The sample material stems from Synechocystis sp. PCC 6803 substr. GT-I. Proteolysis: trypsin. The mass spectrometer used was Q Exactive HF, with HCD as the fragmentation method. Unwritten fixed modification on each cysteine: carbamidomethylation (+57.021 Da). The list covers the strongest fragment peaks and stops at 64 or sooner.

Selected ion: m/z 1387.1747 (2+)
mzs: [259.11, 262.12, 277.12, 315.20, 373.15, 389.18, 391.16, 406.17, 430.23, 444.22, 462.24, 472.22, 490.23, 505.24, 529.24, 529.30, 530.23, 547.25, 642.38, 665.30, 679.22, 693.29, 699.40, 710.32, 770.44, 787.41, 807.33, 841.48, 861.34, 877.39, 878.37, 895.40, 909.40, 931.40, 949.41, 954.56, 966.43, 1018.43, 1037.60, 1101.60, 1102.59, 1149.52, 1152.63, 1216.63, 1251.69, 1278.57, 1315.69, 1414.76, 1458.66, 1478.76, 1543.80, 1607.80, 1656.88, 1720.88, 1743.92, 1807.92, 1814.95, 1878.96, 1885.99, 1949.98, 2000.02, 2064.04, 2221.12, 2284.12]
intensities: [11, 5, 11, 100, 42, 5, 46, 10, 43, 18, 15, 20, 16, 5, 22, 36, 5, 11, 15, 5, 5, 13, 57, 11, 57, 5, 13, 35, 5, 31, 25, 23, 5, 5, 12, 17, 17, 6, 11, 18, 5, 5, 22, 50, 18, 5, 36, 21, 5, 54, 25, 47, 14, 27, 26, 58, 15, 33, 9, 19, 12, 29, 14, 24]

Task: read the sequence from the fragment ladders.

The precursor's neutral mass is 2772.335 Da, given m/z 1387.1747 and charge 2+.

From the C-terminus, the y series, with water plus one proton (19.018) as its origin:
y? 315.20: +296.18 = a stretch that the mass alone does not identify
y? 430.23: +115.03 = D
y? 529.30: +99.07 = V
y? 642.38: +113.08 = L/I
y? 699.40: +57.02 = G
y? 770.44: +71.04 = A
y? 841.48: +71.04 = A
y? 954.56: +113.08 = L/I
y? 1101.60: +147.04 = M(+15.99)
y? 1216.63: +115.03 = D
y? 1315.69: +99.06 = V
y? 1478.76: +163.07 = Y
y? 1607.80: +129.04 = E
y? 1720.88: +113.08 = L/I
y? 1807.92: +87.04 = S
y? 1878.96: +71.04 = A
y? 1949.98: +71.02 = A
y? 2064.04: +114.06 = N
y? 2284.12: +220.08 = possibly G + Y
Last y ion to MH+: 489.22 = a stretch that the mass alone does not identify

b ladder as read from the N-terminus, with a proton (1.007) as the base:
b2 277.12: +276.11 = possibly E + F
b3 391.16: +114.04 = N
b4 490.23: +99.07 = V
b5 547.25: +57.02 = G
b6 710.32: +163.07 = Y
b8 895.40: +185.08 = possibly A + N, or G + Q
b9 966.43: +71.03 = A
b? 1458.66: +492.23 = a stretch that the mass alone does not identify

These steps get as far as <gap 276.11>NVGYNAASLEYVDM[+15.9949]LAAGLVD<gap 296.18>, leaving the gaps open. Read L as L or I.

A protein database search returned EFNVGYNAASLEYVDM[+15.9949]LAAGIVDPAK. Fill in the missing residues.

276.11 Da is EF, whose residues add up to 276.111.
296.18 Da is PAK, whose residues add up to 296.185.
Total: 2772.332 Da calculated, 2772.335 Da from the precursor.

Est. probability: 99%
Ions assigned:
259.11: b(2)-H2O
262.12: int(FN)
277.12: b(2)
315.20: y(3)
373.15: b(3)-H2O
391.16: b(3)
406.17: int(GYNA)
430.23: y(4)
462.24: a(4)
472.22: b(4)-H2O
490.23: b(4)
529.24: b(5)-H2O
529.30: y(5)
530.23: b(5)-NH3
547.25: b(5)
642.38: y(6)
693.29: b(6)-NH3
699.40: y(7)
710.32: b(6)
770.44: y(8)
807.33: b(7)-NH3
841.48: y(9)
877.39: b(8)-H2O
878.37: b(8)-NH3
895.40: b(8)
949.41: b(9)-NH3
954.56: y(10)
966.43: b(9)
1037.60: y(11)-CH4SO
1101.60: y(11)
1149.52: b(11)-NH3
1152.63: y(12)-CH4SO
1216.63: y(12)
1251.69: y(13)-CH4SO
1278.57: b(12)-NH3
1315.69: y(13)
1414.76: y(14)-CH4SO
1458.66: b(13)
1478.76: y(14)
1543.80: y(15)-CH4SO
1607.80: y(15)
1656.88: y(16)-CH4SO
1720.88: y(16)
1743.92: y(17)-CH4SO
1807.92: y(17)
1814.95: y(18)-CH4SO
1878.96: y(18)
1885.99: y(19)-CH4SO
1949.98: y(19)
2064.04: y(20)
2284.12: y(22)